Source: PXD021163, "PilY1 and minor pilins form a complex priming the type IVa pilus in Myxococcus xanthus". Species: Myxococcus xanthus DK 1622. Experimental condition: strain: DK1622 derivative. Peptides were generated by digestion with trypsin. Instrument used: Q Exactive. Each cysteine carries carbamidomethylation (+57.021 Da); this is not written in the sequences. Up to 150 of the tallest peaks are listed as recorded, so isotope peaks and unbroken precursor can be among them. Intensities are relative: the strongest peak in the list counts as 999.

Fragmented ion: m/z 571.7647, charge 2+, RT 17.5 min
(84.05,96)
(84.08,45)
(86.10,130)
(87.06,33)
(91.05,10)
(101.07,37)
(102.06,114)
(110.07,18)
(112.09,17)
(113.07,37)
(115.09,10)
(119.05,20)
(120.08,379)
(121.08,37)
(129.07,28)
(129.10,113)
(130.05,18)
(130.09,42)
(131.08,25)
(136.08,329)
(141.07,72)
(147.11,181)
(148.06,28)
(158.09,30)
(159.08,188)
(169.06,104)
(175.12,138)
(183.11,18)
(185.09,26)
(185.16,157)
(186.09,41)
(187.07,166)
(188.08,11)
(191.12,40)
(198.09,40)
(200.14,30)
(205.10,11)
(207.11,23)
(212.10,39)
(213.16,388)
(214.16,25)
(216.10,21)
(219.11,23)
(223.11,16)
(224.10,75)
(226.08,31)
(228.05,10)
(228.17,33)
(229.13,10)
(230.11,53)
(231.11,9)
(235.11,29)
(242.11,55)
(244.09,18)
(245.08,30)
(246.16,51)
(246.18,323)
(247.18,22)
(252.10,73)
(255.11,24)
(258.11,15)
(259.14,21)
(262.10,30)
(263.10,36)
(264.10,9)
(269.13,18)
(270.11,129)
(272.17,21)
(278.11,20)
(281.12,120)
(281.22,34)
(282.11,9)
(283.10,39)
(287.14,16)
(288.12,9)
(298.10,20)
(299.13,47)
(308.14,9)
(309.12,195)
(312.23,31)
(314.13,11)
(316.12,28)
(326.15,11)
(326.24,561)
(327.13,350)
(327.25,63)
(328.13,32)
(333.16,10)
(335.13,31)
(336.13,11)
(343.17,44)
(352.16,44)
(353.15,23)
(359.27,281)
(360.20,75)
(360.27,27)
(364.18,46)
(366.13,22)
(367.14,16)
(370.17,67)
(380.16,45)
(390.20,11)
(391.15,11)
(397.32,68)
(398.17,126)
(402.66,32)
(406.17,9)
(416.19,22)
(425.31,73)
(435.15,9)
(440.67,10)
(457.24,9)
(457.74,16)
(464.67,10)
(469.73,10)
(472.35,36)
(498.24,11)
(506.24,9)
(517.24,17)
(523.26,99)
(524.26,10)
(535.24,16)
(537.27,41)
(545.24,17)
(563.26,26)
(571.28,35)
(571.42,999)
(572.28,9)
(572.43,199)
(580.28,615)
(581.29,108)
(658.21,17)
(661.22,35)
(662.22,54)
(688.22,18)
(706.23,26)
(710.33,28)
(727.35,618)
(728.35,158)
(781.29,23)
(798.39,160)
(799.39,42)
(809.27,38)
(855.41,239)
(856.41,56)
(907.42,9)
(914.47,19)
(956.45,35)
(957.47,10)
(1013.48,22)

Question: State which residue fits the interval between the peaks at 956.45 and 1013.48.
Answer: Spacing 57.03 -> glycine (G), residue mass 57.02.

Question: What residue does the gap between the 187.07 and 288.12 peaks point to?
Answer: Subtraction gives 101.05, which matches the residue mass of threonine (T) (101.05).

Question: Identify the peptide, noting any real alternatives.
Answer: EGTGAFGYNAR (confident)

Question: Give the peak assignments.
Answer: 727.35: y6, 580.28: y5, 120.08: F immonium, 327.13: b4-H2O, 136.08: Y immonium, 855.41: y8, 159.08: a2, 187.07: b2, 798.39: y7, 728.35: y6 M+1, 175.12: y1, 270.11: b3-H2O, 398.17: b5-H2O, 102.06: a1, 581.29: y5 M+1, 169.06: b2-H2O, 523.26: y4, 84.05: E-H2O immonium, 360.20: y3, 856.41: y8 M+1, 230.11: internal TGA, 246.16: y2, 364.18: y6 2+, 343.17: y3-NH3, 799.39: y7 M+1, 186.09: internal NA, 191.12: internal AF-CO, 198.09: internal GTG-H2O, 212.10: internal TGA-H2O, 101.07: internal GA-CO, 121.08: F immonium M+1, 956.45: y9, 87.06: N immonium, 328.13: b4-H2O M+1, 335.13: internal GYN, 158.09: y1-NH3, 129.07: internal GA, 710.33: y6-NH3, 219.11: internal AF, 1013.48: y10, 216.10: internal GTG, 278.11: internal YN, 112.09: R-NH3 immonium, 287.14: internal GTGA, 188.08: b2 M+1, 498.24: y10-H2O 2+, 205.10: internal FG, 469.73: y9-H2O 2+, 229.13: y2-NH3, 333.16: internal GAFG, 524.26: y4 M+1, 288.12: b3, 231.11: internal TGA M+1, 506.24: y4-NH3, 406.17: internal GYNA

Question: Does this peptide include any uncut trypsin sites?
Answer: No site was missed.

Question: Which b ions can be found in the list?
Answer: b2 and b3.

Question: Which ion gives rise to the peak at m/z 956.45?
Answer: Assignment for m/z 956.45: y9, i.e. the last 9 residues (TGAFGYNAR), charge 1+.